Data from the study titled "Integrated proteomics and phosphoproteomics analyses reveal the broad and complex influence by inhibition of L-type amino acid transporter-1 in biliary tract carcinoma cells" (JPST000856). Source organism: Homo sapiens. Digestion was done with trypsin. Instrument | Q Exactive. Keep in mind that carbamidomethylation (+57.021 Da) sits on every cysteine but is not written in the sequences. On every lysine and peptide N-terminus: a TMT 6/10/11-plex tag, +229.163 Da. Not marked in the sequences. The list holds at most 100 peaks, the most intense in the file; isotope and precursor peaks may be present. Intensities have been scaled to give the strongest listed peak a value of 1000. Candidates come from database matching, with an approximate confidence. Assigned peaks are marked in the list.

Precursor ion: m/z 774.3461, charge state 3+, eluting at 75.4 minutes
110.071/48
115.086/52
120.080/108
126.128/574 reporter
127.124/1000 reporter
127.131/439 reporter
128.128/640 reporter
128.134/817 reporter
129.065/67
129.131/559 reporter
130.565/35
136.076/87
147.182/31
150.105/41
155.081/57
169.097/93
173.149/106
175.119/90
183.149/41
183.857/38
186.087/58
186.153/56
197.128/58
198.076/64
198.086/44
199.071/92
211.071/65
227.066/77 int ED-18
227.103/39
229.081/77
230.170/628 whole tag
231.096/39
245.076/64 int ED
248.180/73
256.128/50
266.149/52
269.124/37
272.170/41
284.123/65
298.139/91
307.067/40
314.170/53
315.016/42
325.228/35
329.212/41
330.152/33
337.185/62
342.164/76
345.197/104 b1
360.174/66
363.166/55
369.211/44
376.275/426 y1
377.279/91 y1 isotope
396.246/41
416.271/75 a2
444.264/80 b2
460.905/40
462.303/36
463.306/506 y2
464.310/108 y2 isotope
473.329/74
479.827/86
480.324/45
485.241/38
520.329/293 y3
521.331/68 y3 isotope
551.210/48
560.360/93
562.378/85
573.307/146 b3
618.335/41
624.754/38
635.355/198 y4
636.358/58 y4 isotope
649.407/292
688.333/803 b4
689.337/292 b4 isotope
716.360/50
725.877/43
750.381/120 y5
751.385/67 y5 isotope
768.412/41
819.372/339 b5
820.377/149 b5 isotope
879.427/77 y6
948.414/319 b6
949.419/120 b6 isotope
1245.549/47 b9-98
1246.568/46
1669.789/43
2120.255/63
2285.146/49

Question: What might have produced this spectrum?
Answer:
#1 DVEDMELS(ph)DVEDDGSK (near certain)

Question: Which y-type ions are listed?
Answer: y1, y2, y3, y4, y5 and y6.

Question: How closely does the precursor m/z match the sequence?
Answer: Theory gives m/z 774.3430; the error is then +4.0 ppm.

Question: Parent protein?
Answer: Regulation of nuclear pre-mRNA domain-containing protein 2 (RPRD2, Q5VT52), residues 367 to 382.